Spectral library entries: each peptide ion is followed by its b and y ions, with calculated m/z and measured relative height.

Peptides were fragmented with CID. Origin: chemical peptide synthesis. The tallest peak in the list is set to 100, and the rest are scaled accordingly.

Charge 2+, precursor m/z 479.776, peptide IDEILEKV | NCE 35
229.118 54 b2
244.658 5 y4++
246.181 27 y2
358.161 46 b3
365.721 2 y6++
375.224 32 y3
421.237 52 b7++
423.234 27 y7++
471.245 81 b4
488.308 67 y4
584.329 29 b5
601.392 47 y5
713.372 70 b6
730.435 100 y6
841.467 59 b7
845.461 35 y7

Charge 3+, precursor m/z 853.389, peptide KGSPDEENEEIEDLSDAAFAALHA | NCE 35
315.174 1 y6++
340.198 5 y3
411.235 24 y4
482.272 15 y5
485.235 1 b5
558.228 4 b10++
614.278 6 b6
614.770 5 b11++
629.341 33 y6
665.817 4 y13++
679.291 10 b12++
700.378 24 y7
722.359 7 y14++
736.805 38 b13++
743.321 8 b7
771.415 14 y8
786.881 4 y15++
793.347 38 b14++
836.863 29 b15++
886.442 23 y9
894.376 17 b16++
929.895 39 b17++
965.413 63 b18++
973.474 31 y10
986.406 4 b9
1038.948 48 b19++
1074.466 100 b20++
1086.558 4 y11
1109.985 31 b21++
1115.449 6 b10
1166.527 43 b22++
1187.022 2 y22++
1201.585 4 y12
1215.533 2 y23++
1228.533 5 b11
1330.627 1 y13
1357.575 1 b12
1472.602 1 b13

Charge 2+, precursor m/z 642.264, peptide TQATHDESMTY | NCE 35
182.081 2 y1
230.114 5 b2
283.129 43 y2
301.151 1 b3
414.169 4 y3
435.683 1 b8++
492.192 11 y8++
501.201 14 y4
527.711 2 y9++
539.257 3 b5
551.727 100 b10++
591.740 1 y10++
630.244 3 y5
654.284 2 b6
745.271 2 y6
783.327 15 b7
870.359 11 b8
882.330 2 y7
983.378 15 y8
1001.399 70 b9
1054.415 11 y9
1102.447 19 b10

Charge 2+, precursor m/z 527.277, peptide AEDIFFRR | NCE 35
175.119 8 y1
201.087 2 b2
313.182 5 y4++
316.114 3 b3
369.724 100 y5++
427.238 10 y6++
429.198 1 b4
440.222 1 b7++
478.288 4 y3
491.759 3 y7++
576.266 1 b5
625.357 4 y4
879.436 8 b7

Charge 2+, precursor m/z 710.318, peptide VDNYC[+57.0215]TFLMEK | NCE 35
215.103 4 b2
276.155 9 y2
329.146 9 b3
407.196 38 y3
464.717 18 y7++
492.209 19 b4
520.280 31 y4
546.249 3 y8++
603.270 41 y9++
652.240 12 b5
660.784 8 y10++
667.348 19 y5
753.287 3 b6
768.396 42 y6
900.356 8 b7
928.427 100 y7
1013.440 13 b8
1091.490 32 y8
1144.480 14 b9
1205.533 23 y9
1273.523 7 b10
1320.560 7 y10

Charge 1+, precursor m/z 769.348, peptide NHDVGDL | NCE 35
252.109 22 b2
304.150 19 y3
367.136 42 b3
466.204 47 b4
523.226 17 b5
638.253 100 b6
655.305 40 y6

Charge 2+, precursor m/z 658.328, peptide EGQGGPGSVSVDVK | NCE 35
246.181 25 y2
315.130 6 b3
361.208 35 y3
367.208 2 y7++
372.151 3 b4
429.173 6 b5
444.245 6 y9++
460.277 16 y4
472.756 6 y10++
501.267 2 y11++
547.309 84 y5
565.296 37 y12++
583.247 2 b7
593.807 3 y13++
646.377 44 y6
670.279 2 b8
733.409 63 y7
769.348 6 b9
790.430 6 y8
856.380 2 b10
887.483 100 y9
944.505 36 y10
955.448 8 b11
1001.526 55 y11
1070.475 30 b12
1169.543 10 b13

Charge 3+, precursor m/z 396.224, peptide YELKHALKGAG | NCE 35
147.076 2 y2
258.661 7 y6++
267.650 1 b4++
293.113 32 b2
327.190 46 y7++
332.193 11 y4
336.179 11 b5++
371.698 21 b6++
406.197 2 b3
428.240 1 b7++
445.277 20 y5
447.780 100 y9++
492.287 3 b8++
512.301 34 y10++
516.314 32 y6
520.798 3 b9++
534.292 2 b4
556.317 5 b10++
653.373 30 y7
671.351 2 b5

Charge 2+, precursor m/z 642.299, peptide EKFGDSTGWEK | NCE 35
258.145 11 b2
276.155 7 y2
405.213 18 b3
462.235 7 y3
513.730 7 y9++
519.256 11 y4
577.262 39 b5
620.304 29 y5
707.336 50 y6
822.363 14 y7
879.384 50 y8
1008.442 7 b9
1026.453 100 y9
1137.485 7 b10

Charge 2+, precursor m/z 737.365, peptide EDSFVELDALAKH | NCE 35
245.077 3 b2
284.172 5 y2
332.109 8 b3
355.209 11 y3
384.224 6 y7++
448.745 4 y8++
468.293 9 y4
479.177 5 b4
498.280 20 y9++
539.330 36 y5
571.814 12 y10++
578.246 10 b5
615.330 88 y11++
654.357 38 y6
659.830 4 b12++
672.843 15 y12++
707.288 9 b6
767.441 43 y7
820.372 6 b7
896.484 100 y8
935.399 15 b8
995.552 50 y9
1006.436 10 b9
1119.520 17 b10
1142.620 11 y10
1190.558 15 b11
1229.652 5 y11
1318.652 7 b12

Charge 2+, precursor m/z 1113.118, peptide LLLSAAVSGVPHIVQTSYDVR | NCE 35
552.278 2 y4
569.366 3 b6
639.310 2 y5
657.844 1 y11++
668.434 3 b7
740.357 3 y6
779.405 2 y14++
812.488 5 b9
828.939 2 y15++
864.457 3 y16++
868.416 7 y7
899.976 1 y17++
911.556 7 b10
943.492 3 y18++
967.484 17 y8
1000.034 5 y19++
1080.568 9 y9
1145.668 3 b12
1217.627 3 y10
1258.752 9 b13
1314.680 100 y11
1357.820 6 b14
1413.749 5 y12
1470.770 13 y13
1485.879 3 b15
1557.802 19 y14
1656.870 5 y15
1727.907 2 y16
1952.049 7 b19

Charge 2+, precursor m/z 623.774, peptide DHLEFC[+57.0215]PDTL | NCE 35
233.150 4 y2
253.093 1 b2
366.177 2 b3
445.229 43 y4
495.220 6 b4
558.227 100 b9++
566.261 1 y9++
605.260 31 y5
642.288 20 b5
752.328 5 y6
802.319 67 b6
1014.399 10 b8
1115.446 7 b9